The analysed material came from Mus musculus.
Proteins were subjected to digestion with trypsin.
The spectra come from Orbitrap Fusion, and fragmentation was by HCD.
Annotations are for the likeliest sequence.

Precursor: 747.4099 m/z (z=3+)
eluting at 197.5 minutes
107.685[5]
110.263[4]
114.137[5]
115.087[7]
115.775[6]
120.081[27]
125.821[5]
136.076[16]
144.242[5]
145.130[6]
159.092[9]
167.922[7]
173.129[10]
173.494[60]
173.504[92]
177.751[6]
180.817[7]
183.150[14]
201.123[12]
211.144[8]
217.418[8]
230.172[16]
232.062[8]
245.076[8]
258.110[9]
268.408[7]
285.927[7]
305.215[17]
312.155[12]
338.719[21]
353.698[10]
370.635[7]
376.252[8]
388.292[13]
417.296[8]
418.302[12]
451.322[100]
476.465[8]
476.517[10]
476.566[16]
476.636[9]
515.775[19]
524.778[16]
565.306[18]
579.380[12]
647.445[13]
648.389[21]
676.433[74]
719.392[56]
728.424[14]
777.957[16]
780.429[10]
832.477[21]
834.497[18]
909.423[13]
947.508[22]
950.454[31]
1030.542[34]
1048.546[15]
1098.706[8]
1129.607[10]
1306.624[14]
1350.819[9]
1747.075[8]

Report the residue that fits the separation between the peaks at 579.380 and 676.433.
The residue mass of proline (P) is 97.053, which matches the gap of 97.053.

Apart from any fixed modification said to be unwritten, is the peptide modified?
Yes, it is modified: a TMTpro tag on the N-terminus, carbamidomethylation on C10 and a TMTpro tag on K15.

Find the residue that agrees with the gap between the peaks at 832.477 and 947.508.
Here the gap is 115.031, a match for aspartate (D) with its residue mass of 115.027.

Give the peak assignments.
{"451.322": "y1 +K[TMTpro]", "579.380": "y2 +Q", "676.433": "y3 +P", "338.719": "y3 2+", "834.497": "y5 +SA", "719.392": "b4", "832.477": "b5 +L", "947.508": "b6 +D", "1048.546": "b7 +T", "1030.542": "b7-H2O", "1129.607": "b8-H2O", "305.215": "whole tag"}

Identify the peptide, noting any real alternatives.
[TMTpro]-EDGLLDTVVC[Carbamidomethyl]SAPQK[TMTpro] (prob. 99%)